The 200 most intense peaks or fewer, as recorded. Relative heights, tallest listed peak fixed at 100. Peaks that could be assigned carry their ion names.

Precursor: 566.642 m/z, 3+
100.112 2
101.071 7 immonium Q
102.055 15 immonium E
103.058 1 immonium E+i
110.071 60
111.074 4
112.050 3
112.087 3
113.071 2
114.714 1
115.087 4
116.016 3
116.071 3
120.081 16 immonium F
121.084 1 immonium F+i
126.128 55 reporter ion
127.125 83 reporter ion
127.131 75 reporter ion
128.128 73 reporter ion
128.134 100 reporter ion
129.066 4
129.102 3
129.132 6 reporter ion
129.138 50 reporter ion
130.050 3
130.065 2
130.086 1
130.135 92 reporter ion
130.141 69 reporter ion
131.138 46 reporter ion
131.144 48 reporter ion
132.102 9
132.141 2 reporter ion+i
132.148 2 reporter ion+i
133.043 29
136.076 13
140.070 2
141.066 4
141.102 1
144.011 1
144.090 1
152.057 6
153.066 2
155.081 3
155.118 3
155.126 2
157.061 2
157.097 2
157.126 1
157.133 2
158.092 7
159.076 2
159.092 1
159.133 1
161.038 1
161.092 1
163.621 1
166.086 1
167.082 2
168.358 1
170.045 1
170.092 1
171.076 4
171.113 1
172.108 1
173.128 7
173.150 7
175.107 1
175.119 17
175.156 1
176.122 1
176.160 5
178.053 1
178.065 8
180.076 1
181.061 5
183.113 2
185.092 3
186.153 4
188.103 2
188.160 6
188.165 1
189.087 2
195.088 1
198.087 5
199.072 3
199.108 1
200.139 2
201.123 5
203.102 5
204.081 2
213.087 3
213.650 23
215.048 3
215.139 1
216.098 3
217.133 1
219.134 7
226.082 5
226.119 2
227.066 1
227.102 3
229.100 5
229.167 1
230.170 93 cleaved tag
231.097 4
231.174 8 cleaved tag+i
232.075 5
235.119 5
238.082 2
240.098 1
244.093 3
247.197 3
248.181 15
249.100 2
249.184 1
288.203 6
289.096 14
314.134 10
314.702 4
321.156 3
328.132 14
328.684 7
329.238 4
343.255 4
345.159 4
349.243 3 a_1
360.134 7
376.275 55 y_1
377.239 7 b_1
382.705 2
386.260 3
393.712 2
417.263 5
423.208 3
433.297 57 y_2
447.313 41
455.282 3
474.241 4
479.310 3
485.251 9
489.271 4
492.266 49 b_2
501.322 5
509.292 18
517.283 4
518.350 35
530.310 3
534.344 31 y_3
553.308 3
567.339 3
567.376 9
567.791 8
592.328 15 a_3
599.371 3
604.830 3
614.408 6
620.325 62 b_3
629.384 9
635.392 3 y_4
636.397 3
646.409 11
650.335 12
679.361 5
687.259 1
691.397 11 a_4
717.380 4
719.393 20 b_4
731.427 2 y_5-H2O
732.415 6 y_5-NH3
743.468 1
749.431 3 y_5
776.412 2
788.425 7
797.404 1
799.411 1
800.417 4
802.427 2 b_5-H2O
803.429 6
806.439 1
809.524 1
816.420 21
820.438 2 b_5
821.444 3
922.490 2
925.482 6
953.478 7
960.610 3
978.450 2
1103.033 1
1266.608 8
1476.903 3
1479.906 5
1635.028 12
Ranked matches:
#1 [+229.1629]-FDQVTENTTGK[+229.1629], 99%
Modifications: a TMT 6/10/11-plex tag on the N-terminus and a TMT 6/10/11-plex tag on K11; Formula: C68[13C]8H122N16[15N]2O25; Cleavages seen: 10 of 10; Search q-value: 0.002; Specificity: one end was not made by the enzyme

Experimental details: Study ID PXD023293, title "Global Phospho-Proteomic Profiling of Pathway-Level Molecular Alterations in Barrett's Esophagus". The biological material was derived from Homo sapiens. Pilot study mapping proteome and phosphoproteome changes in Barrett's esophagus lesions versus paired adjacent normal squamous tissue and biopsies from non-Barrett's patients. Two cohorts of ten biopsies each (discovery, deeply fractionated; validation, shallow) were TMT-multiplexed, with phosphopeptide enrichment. Experimental condition: material: esophageal biopsy; multiplexed: Barrett's esophagus, paired adjacent normal and non-Barrett's control biopsies. Digestion of the proteins employed trypsin. What were the spectra measured on? Q Exactive HF-X. Processing: isotope clusters collapsed and converted to charge 1; other peaks left as measured.